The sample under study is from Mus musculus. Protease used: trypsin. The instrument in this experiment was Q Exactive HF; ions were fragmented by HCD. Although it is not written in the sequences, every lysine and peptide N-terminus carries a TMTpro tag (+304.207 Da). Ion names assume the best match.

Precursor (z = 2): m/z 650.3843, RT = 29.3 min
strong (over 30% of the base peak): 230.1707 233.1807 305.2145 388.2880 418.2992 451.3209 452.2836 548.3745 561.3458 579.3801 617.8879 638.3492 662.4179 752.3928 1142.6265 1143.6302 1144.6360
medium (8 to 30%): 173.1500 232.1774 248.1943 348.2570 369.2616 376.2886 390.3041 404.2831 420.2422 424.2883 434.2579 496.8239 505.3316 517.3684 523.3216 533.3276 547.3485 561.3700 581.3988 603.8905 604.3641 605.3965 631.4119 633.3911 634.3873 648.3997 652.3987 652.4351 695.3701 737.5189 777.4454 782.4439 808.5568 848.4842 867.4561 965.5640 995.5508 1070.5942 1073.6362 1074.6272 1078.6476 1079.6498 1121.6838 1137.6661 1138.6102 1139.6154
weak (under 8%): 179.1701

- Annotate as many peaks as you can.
  451.3209 y1 +K; 548.3745 y2 +P; 605.3965 y3 +G; 662.4179 y4 +G; 777.4454 y5 +D; 848.4842 y6 +A; 452.2836 b1 +F; 523.3216 b2 +A; 638.3492 b3 +D; 695.3701 b4 +G; 752.3928 b5 +G; 424.2883 a1; 305.2145 tag ion

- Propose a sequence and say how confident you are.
  FADGGPK
Confidence: 0.99